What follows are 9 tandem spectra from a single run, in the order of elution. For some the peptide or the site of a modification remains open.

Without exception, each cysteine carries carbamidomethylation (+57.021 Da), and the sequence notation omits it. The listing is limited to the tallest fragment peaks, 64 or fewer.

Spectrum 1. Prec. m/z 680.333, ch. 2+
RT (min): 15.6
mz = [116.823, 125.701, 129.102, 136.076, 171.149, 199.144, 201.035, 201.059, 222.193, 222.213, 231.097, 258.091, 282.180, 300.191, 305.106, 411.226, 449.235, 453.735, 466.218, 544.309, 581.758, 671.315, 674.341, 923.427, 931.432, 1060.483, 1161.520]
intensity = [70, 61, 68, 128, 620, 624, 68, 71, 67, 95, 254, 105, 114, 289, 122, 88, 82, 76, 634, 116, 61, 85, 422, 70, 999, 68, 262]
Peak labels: 449.24 [y4] | 674.34 [y6] | 931.43 [y8] | 466.22 [y8++] | 1060.48 [y9] | 1161.52 [y10] | 199.14 [b2] | 300.19 [b3] | 129.10 [y1-H2O] | 282.18 [b3-H2O] | 411.23 [b4-H2O] | 171.15 [a2] | 231.10 [internal TE] | 258.09 [internal PC]
Candidate peptides:
  VVTEPCPQTSNK: probable, 90%
Intensity explained: 81%

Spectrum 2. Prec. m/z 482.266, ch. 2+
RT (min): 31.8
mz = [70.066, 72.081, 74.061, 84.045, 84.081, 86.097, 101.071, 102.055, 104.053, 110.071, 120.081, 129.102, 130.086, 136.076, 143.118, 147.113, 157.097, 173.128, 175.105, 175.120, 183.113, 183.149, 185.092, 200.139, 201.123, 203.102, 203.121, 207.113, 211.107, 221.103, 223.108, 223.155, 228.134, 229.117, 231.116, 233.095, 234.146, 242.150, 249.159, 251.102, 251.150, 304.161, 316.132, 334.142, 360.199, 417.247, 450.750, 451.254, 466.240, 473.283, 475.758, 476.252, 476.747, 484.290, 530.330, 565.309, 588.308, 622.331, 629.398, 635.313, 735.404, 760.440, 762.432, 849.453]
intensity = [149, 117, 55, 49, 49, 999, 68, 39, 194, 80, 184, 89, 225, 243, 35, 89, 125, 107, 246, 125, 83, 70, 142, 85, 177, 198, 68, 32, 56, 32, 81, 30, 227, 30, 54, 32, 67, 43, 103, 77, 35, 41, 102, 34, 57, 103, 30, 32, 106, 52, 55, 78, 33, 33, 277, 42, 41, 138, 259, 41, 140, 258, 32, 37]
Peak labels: no assignments
Candidate peptides: no peptide assigned

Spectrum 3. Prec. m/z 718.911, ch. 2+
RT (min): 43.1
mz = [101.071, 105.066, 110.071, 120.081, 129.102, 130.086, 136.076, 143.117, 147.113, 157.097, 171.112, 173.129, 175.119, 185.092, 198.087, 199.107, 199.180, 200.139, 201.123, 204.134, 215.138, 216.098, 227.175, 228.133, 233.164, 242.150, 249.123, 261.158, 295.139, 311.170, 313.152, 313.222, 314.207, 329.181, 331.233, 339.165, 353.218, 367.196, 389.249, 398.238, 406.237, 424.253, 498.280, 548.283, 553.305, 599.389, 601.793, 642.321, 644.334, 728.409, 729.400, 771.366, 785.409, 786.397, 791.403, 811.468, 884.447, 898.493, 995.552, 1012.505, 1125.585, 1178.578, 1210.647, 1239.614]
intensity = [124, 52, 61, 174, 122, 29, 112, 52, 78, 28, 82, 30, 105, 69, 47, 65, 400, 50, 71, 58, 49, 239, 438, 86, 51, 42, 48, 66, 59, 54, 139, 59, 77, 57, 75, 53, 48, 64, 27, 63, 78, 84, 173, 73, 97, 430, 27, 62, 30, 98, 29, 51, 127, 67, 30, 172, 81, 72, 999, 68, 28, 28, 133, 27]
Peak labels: 175.12 [y1] | 389.25 [y3] | 599.39 [y5] | 811.47 [y7] | 406.24 [y7++] | 898.49 [y8] | 995.55 [y9] | 498.28 [y9++] | 1210.65 [y11] | 227.18 [b2] | 314.21 [b3] | 553.31 [y10-H2O++] | 424.25 [b4-H2O] | 199.18 [a2] | 157.10 [internal PS-CO] | 173.13 [internal LS-CO] | 185.09 [internal PS] | 198.09 [internal SQ-H2O] | 201.12 [internal LS] | 215.14 [internal LT] | 216.10 [internal SQ] | 295.14 [internal SQP-H2O] | 311.17 [internal LSQ-H2O] | 313.15 [internal SQP] | 329.18 [internal LSQ] | 101.07 [imm Q]
Candidate peptides:
  LLSQPSPDPILTR: probable, 95%
Intensity explained: 64%

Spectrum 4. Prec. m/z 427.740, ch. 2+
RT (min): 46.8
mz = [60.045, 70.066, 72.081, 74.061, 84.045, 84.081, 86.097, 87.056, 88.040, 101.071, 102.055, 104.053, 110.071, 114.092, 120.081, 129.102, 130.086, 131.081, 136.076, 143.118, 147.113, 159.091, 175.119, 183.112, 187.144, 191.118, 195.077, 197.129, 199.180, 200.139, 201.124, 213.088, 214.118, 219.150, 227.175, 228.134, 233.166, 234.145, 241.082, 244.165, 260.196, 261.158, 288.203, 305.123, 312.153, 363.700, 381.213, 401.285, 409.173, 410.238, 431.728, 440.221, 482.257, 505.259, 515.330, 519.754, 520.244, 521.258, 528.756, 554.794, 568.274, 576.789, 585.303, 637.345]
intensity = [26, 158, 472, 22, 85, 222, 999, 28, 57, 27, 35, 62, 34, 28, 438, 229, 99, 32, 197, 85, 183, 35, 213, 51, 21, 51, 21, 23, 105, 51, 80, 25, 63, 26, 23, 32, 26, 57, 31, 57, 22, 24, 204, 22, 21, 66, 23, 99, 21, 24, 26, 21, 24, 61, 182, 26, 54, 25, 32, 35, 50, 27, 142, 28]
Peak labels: 175.12 [y1] | 288.20 [y2] | 401.29 [y3] | 515.33 [y4] | 241.08 [b2] | 84.05 [a1] | 213.09 [a2] | 312.15 [a3] | 199.18 [internal IL-CO] | 200.14 [internal NI-CO] | 214.12 [internal VN] | 227.18 [internal IL] | 228.13 [internal NI] | 72.08 [imm V] | 86.10 [imm L/I] | 87.06 [imm N] | 101.07 [imm Q] | 102.06 [imm E]
Candidate peptides:
  (-17.03)-QEVNILR: possible, 60%

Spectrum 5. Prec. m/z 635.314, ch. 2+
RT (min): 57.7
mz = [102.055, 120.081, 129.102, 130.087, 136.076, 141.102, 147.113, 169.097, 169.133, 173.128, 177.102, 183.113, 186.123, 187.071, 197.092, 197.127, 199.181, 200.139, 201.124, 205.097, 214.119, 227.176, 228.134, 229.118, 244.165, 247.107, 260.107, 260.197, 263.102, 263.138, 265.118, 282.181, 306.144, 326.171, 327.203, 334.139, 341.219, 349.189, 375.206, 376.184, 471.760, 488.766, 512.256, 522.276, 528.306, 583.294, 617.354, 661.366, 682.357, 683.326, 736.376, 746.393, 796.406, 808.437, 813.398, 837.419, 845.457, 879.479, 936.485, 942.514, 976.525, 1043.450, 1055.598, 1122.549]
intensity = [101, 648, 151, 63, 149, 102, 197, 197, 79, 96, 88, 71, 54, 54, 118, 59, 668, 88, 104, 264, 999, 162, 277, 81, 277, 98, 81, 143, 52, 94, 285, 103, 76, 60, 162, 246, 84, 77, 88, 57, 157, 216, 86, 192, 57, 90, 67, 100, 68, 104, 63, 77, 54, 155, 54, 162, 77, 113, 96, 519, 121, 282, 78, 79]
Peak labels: 147.11 [y1] | 244.17 [y2] | 375.21 [y3] | 522.28 [y4] | 736.38 [y6] | 837.42 [y7] | 936.49 [y8] | 1122.55 [y10] | 205.10 [b2] | 334.14 [b3] | 129.10 [y1-H2O] | 130.09 [y1-NH3] | 177.10 [a2] | 306.14 [a3] | 102.06 [imm E] | 120.08 [imm F]
Candidate peptides:
  FGEVTDVFMPK: probable, 90%
Intensity explained: 28%

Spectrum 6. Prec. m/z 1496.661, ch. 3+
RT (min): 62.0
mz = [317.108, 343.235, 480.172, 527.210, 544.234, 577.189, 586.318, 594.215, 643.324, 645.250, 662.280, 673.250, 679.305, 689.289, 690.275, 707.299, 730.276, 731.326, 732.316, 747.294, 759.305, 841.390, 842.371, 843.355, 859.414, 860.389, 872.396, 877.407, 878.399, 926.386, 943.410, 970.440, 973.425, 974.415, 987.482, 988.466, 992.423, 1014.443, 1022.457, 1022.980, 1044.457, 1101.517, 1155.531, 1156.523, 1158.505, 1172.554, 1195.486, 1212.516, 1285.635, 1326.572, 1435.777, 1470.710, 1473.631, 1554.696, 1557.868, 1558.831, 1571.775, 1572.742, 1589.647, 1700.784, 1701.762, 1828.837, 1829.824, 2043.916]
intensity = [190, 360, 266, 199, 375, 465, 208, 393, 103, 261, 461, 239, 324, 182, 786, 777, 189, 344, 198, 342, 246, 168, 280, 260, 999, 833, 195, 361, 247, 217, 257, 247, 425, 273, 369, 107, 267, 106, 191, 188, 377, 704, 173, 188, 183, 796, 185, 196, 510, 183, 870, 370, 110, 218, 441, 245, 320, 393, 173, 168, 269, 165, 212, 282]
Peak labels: no assignments
Candidate peptides: unidentified

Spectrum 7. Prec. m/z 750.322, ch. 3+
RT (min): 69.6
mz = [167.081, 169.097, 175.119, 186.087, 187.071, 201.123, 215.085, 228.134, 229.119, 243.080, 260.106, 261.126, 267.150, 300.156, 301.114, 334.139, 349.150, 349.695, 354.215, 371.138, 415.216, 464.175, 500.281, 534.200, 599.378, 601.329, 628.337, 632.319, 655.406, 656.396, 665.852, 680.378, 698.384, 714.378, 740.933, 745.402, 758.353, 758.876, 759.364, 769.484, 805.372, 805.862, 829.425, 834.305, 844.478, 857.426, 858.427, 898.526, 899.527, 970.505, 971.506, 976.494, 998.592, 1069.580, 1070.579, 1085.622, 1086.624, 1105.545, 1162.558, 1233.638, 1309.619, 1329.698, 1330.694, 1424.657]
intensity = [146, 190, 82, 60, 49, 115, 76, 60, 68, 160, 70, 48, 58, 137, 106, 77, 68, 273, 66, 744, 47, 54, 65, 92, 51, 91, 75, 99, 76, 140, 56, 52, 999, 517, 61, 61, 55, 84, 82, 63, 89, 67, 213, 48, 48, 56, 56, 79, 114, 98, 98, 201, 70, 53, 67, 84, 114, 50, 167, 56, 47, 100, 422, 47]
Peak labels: no assignments
Candidate peptides: no confident match

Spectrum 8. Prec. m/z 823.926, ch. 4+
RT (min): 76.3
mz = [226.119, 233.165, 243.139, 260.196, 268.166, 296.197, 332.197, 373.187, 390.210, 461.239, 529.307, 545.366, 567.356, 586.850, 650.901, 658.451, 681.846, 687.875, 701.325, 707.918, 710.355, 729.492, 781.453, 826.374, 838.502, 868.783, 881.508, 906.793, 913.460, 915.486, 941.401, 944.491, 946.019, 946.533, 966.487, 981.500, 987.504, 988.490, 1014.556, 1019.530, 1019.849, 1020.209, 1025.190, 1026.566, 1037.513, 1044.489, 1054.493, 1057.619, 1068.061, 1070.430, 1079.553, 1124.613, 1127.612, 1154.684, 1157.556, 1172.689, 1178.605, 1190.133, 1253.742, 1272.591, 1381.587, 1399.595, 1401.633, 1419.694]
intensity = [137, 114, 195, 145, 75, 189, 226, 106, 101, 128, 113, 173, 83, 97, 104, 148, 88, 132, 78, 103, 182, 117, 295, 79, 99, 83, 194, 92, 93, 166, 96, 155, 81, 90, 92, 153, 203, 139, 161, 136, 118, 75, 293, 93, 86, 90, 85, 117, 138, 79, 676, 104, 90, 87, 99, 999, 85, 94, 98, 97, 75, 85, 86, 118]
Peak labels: no assignments
Candidate peptides: no reliable match

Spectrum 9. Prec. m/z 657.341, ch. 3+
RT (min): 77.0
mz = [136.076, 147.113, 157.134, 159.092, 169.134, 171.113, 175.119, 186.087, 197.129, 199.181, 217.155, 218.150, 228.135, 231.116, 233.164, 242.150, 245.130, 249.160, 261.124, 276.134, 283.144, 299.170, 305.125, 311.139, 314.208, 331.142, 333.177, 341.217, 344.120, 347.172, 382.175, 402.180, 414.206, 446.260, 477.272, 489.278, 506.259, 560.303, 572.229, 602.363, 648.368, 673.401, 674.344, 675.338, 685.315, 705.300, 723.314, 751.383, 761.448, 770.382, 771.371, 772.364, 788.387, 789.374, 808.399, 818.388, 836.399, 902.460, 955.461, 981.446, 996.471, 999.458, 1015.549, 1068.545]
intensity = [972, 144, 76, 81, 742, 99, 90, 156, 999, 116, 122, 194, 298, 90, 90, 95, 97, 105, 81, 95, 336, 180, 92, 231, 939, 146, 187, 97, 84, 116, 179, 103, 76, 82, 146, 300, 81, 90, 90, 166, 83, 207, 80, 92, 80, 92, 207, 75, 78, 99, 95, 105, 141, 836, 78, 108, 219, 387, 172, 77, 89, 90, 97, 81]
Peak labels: no assignments
Candidate peptides: no confident match

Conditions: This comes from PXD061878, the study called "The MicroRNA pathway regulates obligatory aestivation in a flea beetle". Sampled organism(s): Psylliodes chrysocephalus. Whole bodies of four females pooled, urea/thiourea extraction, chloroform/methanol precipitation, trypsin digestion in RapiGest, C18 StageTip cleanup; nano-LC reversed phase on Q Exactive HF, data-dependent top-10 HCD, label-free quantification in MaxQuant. Sample details: material: whole body, adult females (pool of 4). The protease used was trypsin. MS/MS fragmentation: HCD.